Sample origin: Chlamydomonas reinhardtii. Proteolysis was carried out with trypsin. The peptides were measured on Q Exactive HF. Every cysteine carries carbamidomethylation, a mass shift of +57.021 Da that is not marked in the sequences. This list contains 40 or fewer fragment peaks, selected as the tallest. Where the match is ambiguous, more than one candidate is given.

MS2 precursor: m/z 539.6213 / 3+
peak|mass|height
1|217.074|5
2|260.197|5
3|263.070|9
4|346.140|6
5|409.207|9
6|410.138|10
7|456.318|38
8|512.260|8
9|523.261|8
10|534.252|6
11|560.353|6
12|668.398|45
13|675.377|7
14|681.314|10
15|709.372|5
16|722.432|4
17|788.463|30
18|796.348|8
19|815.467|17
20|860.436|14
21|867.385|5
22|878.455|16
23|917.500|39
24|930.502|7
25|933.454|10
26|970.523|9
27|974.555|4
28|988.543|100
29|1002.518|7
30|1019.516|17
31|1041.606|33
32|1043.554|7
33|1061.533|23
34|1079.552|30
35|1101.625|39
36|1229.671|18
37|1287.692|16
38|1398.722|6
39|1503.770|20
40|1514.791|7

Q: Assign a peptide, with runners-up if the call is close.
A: LSEGEIAELDRVSAK
How sure: 99%
Next best: nothing close

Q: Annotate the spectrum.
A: y5 = 560.353, y6 = 675.377, y7 = 788.463, y8 = 917.500, y9 = 988.543, y10 = 1101.625, y12 = 1287.692, y14 = 1503.770, y9-H2O = 970.523, y13-H2O = 1398.722
Likely co-fragmented peptide: M[Oxidation]DFPDPVIK [z=2] - y2 = 260.197, b2 = 263.070, b3 = 410.138, y4 = 456.318, y6 = 668.398, y7 = 815.467